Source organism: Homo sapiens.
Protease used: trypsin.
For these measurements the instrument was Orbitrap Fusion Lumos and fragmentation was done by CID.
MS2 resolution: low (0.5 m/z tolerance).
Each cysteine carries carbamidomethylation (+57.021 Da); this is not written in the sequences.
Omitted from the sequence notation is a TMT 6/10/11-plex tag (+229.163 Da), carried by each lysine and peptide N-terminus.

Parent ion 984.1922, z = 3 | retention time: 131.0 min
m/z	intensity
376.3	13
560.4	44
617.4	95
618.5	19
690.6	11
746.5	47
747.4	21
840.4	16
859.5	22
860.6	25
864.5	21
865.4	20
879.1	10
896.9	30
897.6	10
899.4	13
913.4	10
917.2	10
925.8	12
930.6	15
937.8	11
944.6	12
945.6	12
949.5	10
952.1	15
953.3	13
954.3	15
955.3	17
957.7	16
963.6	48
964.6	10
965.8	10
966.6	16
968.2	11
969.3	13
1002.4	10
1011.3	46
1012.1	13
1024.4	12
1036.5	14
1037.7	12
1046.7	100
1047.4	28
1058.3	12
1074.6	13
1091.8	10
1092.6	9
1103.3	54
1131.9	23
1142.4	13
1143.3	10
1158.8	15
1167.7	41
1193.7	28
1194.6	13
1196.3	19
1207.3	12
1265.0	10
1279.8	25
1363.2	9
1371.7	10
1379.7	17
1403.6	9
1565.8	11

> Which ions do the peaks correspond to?
376.3,y1 +K
560.4,y3 +PS
617.4,y4 +G
746.5,y5 +E
859.5,y6 +I
930.6,y7 +A
864.5,b6
963.6,b7 +V
1193.7,b9 +TE
1379.7,b11 +DA
1565.8,b13 +GE
840.4,b15^2 +GG
896.9,b16^2 +L
1011.3,b18^2 +DL
1046.7,b19^2 +A
1103.3,b20^2 +I
1167.7,b21^2 +E
1196.3,b22^2 +G
945.6,b7-H2O or b17-H2O^2
1158.8,y9 or b21-H2O^2
618.5,y4 M+1
747.4,y5 M+1
964.6,b7 M+1
1194.6,b9 M+1

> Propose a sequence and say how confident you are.
TATFTIVTEDAGEGGLDLAIEGPSK
Match confidence: secure